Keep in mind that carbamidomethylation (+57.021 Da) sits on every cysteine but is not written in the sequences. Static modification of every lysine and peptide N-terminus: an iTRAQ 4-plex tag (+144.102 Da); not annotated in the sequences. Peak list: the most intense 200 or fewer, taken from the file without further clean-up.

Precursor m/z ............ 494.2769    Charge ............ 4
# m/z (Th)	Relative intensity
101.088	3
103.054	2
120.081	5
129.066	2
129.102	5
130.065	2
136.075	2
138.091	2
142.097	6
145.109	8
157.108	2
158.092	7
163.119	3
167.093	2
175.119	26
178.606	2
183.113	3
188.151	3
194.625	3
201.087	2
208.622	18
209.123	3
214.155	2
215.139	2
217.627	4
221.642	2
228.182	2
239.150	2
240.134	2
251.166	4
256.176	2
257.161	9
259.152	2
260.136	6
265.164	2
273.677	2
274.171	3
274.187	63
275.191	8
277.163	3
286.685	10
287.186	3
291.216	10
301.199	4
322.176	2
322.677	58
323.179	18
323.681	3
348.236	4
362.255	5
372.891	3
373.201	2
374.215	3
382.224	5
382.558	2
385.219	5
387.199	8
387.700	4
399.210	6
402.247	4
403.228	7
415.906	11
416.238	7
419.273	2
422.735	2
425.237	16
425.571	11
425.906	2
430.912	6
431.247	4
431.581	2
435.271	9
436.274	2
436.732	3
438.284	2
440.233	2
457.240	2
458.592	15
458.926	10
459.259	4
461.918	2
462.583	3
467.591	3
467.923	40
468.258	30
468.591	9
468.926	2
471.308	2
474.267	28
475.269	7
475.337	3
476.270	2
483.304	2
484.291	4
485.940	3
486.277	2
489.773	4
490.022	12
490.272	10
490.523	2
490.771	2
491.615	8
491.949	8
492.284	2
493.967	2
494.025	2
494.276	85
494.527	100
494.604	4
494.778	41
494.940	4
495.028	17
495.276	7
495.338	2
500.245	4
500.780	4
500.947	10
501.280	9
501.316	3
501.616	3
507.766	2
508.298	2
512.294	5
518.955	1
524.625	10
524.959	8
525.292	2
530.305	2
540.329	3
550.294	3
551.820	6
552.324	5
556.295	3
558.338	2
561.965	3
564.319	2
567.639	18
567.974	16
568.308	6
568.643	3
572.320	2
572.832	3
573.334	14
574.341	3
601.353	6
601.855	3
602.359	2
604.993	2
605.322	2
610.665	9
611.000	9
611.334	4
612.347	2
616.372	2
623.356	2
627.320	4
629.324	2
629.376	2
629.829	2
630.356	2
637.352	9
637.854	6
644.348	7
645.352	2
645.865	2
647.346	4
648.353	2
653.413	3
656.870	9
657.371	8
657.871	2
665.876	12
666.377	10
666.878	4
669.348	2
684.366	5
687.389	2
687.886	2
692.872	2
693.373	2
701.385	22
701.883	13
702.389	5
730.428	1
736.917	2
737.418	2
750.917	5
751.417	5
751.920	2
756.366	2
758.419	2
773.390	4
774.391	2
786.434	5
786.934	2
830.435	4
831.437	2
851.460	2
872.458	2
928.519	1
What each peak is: y1 +R = 175.119 | y2 +V = 274.187 | y3 +E = 403.228 | y4 +A = 474.267 | y5 +V = 573.334 | y7 +EQ = 830.435 | y8++ +K = 551.820 | y9++ +V = 601.353 | y10++ +E = 665.876 | y13+++ +RLD = 572.320 | b1 +D = 260.136 | b2++ +R = 208.622 | b3++ +L = 265.164 | b4 +D = 644.348 | b4++ = 322.677 | b5 +E = 773.390 | b5++ = 387.199 | b6 +V = 872.458 | b6++ = 436.732 | b7++ +K = 572.832 | b7+++ = 382.224 | b8++ +E = 637.352 | b8+++ = 425.237 | b9+++ +Q = 467.923 | b10++ +V = 750.917 | b10+++ = 500.947 | b11++ +A = 786.434 | b11+++ = 524.625 | b12+++ +E = 567.639 | y1-H2O = 157.108 | y1-NH3 = 158.092 | y2-H2O = 256.176 | y2-NH3 = 257.161 | y3-H2O = 385.219 | y4-NH3 = 457.240 | y6-NH3 = 684.366 | y10-H2O++ = 656.870 | b2-NH3 = 399.210 | b3-NH3 = 512.294 | b4-NH3 = 627.320 | b5-NH3 = 756.366 | b7-NH3++ = 564.319 | b9-NH3++ = 692.872 | precursor-H2O++++ = 489.773 | precursor-NH3++++ = 490.022 | precursor++++ = 494.276 | internal-AE = 201.087 | internal-KE = 402.247 | internal-EVK-H2O = 483.304 | internal-EVK = 501.316 | internal-KEQ = 530.305 | internal-VKEQ = 629.376 | internal-EVKE = 630.356 | intact tag = 145.109 | b2++ 13C = 209.123 | y2 13C = 275.191 | b4++ 13C = 323.179 | b4++ 13C2 = 323.681 | b7+++ 13C = 382.558 | b5++ 13C = 387.700 | b8+++ 13C = 425.571 | b8+++ 13C2 = 425.906 | b9+++ 13C = 468.258 | b9+++ 13C2 = 468.591 | b9+++ 13C3 = 468.926 | y4 13C = 475.269 | y4 13C2 = 476.270 | precursor-NH3++++ 13C = 490.272 | precursor-NH3++++ 13C2 = 490.523 | precursor-NH3++++ 13C3 = 490.771 | precursor++++ 13C = 494.527 | precursor++++ 13C2 = 494.778 | precursor++++ 13C3 = 495.028 | b10+++ 13C = 501.280 | b10+++ 13C2 = 501.616 | b11+++ 13C = 524.959 | b11+++ 13C2 = 525.292 | y8++ 13C = 552.324 | b12+++ 13C = 567.974 | b12+++ 13C2 = 568.308 | b12+++ 13C3 = 568.643 | y5 13C = 574.341 | y9++ 13C = 601.855 | y9++ 13C2 = 602.359 | b8++ 13C = 637.854 | b4 13C = 645.352 | y10-H2O++ 13C = 657.371 | y10-H2O++ 13C2 = 657.871 | y10++ 13C = 666.377 | y10++ 13C2 = 666.878 | b9-NH3++ 13C = 693.373 | b10++ 13C = 751.417 | b10++ 13C2 = 751.920 | b5 13C = 774.391 | b11++ 13C = 786.934 | y7 13C = 831.437
Candidates, best first: {"DRLDEVKEQVAEVR": 0.99}
Modified residues: only the fixed ones
Chemical formula: C78[13C]6H144N24[15N]2O28
Theoretical neutral mass: 1973.0785 Da
Bond coverage: 13 of 13
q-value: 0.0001
Protein: Apolipoprotein E (APOE, P02649)
Organism: Homo sapiens

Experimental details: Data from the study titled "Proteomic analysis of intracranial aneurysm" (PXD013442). Organism: Homo sapiens. Conditions of this sample: material: brain vessel tissue; groups in itraq mix: control and three intracranial aneurysm subgroups (pooled). Proteins were subjected to digestion with trypsin. Instrument used: LTQ Orbitrap. Fragmentation used: HCD.